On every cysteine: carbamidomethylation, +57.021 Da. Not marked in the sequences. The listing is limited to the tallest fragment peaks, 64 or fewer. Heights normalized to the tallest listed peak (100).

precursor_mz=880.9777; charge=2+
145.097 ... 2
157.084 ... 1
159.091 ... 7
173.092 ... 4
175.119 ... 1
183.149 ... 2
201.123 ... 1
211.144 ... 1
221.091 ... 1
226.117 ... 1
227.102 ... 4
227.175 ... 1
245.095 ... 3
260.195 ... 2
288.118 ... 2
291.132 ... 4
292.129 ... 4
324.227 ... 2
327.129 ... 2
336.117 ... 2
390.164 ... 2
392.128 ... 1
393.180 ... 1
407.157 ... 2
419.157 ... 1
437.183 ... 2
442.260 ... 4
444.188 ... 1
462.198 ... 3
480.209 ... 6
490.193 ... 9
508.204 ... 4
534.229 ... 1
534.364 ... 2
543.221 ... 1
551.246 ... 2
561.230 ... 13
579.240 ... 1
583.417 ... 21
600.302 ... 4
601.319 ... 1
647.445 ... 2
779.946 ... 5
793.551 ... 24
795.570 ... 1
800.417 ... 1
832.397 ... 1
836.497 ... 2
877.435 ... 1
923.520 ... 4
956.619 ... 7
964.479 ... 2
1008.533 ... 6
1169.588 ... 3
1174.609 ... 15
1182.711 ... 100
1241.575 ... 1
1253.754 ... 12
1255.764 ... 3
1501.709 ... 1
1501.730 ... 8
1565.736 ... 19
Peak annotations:
y2 +IK: 260.195
y5 +PLI: 583.417
y7 +PL: 793.551
y8 +Y: 956.619
y10 +PE: 1182.711
y11 +A: 1253.754
b2 +TA: 173.092
b3 +D: 288.118
b5 +GY: 508.204
b6 +A: 579.240
b4-H2O: 327.129
b5-H2O: 490.193
b6-H2O: 561.230
a2: 145.097
a5: 480.209
a6: 551.246
PL-CO internal: 183.149
PL internal: 211.144
GY internal: 221.091
PE internal: 227.102
LI internal: 227.175
GYA internal: 292.129
LPL internal: 324.227
DGY internal: 336.117
PEY internal: 390.164
ADGY internal: 407.157
PLPLI internal: 534.364
PEYPL internal: 600.302
PLPLII internal: 647.445
Assignment: TADGYAPEYPLPLIIK
Confidence: 0.99
Not ruled out: none
Monoisotopic mass: 1759.9396 Da
Precursor error: +0.7 ppm
Cleavages seen: 8 of 15
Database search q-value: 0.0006
Protein match: Desmocollin-1 (DSC1, Q08554)
Protein's organism: Homo sapiens
Precursor neutral mass: 1759.941 Da

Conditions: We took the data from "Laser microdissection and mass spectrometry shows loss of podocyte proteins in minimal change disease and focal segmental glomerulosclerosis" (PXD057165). The sample analysed here came from Homo sapiens. The sample: material: kidney glomeruli (laser-microdissected, FFPE biopsy); clinical group: control (time zero kidney transplant). Proteolysis was carried out with trypsin. Which instrument? Q Exactive.